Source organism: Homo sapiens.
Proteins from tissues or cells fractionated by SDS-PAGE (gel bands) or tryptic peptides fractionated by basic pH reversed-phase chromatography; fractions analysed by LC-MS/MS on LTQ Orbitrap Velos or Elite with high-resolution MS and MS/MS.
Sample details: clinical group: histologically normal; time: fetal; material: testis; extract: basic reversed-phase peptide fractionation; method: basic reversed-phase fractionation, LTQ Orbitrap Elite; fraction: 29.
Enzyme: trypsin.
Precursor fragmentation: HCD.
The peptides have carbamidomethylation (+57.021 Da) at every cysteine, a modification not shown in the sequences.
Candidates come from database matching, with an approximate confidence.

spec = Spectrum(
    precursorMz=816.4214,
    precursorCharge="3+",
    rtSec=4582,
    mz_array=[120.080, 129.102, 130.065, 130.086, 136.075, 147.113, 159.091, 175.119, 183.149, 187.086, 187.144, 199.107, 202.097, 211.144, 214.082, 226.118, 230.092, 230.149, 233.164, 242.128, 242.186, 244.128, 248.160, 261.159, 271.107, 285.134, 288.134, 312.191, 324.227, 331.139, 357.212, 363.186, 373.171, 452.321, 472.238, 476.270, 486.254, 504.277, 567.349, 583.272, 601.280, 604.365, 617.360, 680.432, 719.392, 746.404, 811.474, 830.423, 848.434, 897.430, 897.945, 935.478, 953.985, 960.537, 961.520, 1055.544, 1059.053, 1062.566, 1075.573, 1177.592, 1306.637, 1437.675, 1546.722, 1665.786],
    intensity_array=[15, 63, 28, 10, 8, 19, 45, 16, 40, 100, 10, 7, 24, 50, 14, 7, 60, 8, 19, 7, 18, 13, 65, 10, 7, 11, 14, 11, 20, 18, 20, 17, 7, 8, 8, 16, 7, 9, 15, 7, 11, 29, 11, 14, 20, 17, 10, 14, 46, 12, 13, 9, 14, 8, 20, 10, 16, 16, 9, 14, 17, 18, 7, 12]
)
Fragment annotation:
* 129.10 = y1-H2O
* 130.09 = y1-NH3
* 147.11 = y1
* 159.09 = imm W
* 183.15 = internal PI-CO
* 199.11 = internal TP
* 202.10 = a1
* 211.14 = internal PI
* 230.09 = b1
* 230.15 = y2-H2O
* 242.19 = internal IK
* 244.13 = internal KD
* 248.16 = y2
* 312.19 = internal TPI
* 324.23 = internal PII
* 331.14 = b2
* 357.21 = internal IKD
* 363.19 = y3
* 373.17 = internal EDK
* 452.32 = internal PIIK
* 472.24 = internal DKLD
* 476.27 = y4
* 486.25 = internal IEDK
* 567.35 = internal PIIKD
* 604.37 = y5
* 680.43 = internal PIIKDI
* 719.39 = y6
* 830.42 = y7-H2O
* 848.43 = y7
* 953.99 = y16 2+
* 961.52 = y8
* 1059.05 = y18 2+
* 1062.57 = y9
* 1177.59 = y10
* 1306.64 = y11
* 1437.68 = y12
* 1665.79 = y14
Best candidate: [+43.0058]-WTPIIKDIMEDTIEDKLDTK (confidence 0.99)
Molecular formula: C108H175N25O37S; Precursor error: +5.0 ppm; Intensity explained: 67%; From protein: Syntaxin-binding protein 1 (STXBP1, P61764); Residues: 478-497; Species: Homo sapiens; Residues the ladder does not order: P3-I4, I5-K6, D7-I8